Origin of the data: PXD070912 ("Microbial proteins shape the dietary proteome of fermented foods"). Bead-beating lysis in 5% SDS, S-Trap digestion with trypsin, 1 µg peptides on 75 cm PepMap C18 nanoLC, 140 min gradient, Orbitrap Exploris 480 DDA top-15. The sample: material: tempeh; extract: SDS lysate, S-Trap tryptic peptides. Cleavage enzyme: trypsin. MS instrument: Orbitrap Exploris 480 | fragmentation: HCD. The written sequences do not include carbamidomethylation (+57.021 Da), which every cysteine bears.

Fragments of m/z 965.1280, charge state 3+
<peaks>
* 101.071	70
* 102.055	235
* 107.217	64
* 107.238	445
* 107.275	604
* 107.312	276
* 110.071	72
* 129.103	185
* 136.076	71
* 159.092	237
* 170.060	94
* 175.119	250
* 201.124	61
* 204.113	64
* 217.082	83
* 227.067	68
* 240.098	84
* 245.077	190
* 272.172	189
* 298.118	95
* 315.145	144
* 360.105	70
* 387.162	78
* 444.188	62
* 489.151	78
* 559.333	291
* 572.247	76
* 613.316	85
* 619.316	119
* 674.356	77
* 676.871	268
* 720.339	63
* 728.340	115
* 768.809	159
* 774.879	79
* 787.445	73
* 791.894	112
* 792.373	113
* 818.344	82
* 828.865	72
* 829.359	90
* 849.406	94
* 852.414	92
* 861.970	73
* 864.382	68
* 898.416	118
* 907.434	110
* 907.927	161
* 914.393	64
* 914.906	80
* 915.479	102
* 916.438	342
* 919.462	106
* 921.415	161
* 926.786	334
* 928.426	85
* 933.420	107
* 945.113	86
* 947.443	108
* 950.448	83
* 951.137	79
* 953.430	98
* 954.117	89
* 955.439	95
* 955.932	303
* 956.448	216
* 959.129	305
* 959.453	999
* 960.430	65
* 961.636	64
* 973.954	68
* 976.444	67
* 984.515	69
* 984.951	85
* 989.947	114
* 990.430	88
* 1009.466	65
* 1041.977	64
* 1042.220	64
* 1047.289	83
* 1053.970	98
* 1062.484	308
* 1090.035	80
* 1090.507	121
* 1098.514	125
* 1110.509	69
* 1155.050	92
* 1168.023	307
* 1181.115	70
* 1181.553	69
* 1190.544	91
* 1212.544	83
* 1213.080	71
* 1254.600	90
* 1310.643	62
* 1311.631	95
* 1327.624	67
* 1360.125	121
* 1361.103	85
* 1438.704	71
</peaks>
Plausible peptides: {"DRDFSVGVADQHQQEEHQLDQQKR": "very strong, 99%"}
Monoisotopic mass: 2892.3499 Da | Bonds covered: 17 of 23 | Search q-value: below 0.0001 | Measured neutral mass: 2892.362 Da
Fragment matches:
mz,ion
101.07,Imm-Q
102.06,Imm-E
110.07,Imm-H
175.12,y1
387.16,b3
559.33,y4
674.36,y5
720.34,b6
728.34,b13++
774.88,y12-H2O++
787.45,y6
792.37,b14++
852.41,y13++
907.43,y14-H2O++
907.93,y14-NH3++
916.44,y14++
919.46,a9
921.42,b16++
926.79,y23+++
947.44,b9
959.13,parent-H2O+++
959.45,parent-NH3+++
973.95,y15++
989.95,b17++
1009.47,y16++
1053.97,b18++
1062.48,b10
1110.51,b19++
1168.02,b20++
1190.54,b11
1310.64,y10
1311.63,y22++
1327.62,b12
1360.13,b23++
1438.70,y11